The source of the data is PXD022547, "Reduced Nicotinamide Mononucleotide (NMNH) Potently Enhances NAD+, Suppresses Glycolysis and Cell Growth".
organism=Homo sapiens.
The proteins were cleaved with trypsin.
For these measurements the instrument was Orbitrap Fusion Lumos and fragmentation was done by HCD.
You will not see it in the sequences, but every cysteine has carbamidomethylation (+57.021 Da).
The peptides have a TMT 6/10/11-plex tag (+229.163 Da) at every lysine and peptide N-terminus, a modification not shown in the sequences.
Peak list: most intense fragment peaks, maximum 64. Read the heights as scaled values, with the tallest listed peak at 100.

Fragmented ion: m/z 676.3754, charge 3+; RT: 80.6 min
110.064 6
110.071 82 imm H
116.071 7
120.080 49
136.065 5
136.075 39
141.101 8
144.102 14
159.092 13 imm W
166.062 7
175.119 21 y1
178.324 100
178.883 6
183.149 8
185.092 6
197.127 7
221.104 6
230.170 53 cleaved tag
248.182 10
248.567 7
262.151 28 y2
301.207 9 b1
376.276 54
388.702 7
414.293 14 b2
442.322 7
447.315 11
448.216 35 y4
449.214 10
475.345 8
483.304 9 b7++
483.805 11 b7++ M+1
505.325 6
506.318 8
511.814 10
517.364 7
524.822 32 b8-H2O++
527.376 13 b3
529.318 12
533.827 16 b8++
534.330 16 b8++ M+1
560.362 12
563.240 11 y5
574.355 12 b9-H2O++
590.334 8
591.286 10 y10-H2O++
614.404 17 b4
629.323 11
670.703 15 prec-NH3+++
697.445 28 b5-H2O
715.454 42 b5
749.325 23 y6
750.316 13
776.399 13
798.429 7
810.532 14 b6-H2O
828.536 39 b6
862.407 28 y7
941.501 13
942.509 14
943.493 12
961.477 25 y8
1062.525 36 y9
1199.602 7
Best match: ALLSTLHTVLWDGESR [very strong, 99%]
Molecular formula: C88[13C]4H148N23[15N]O27; Calculated mass: 2026.1050 Da; Error: -0.3 ppm; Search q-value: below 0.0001; From protein: Cyclin-G-associated kinase (GAK, O14976); Protein's organism: Homo sapiens; Stretches of unproven order: G13-E14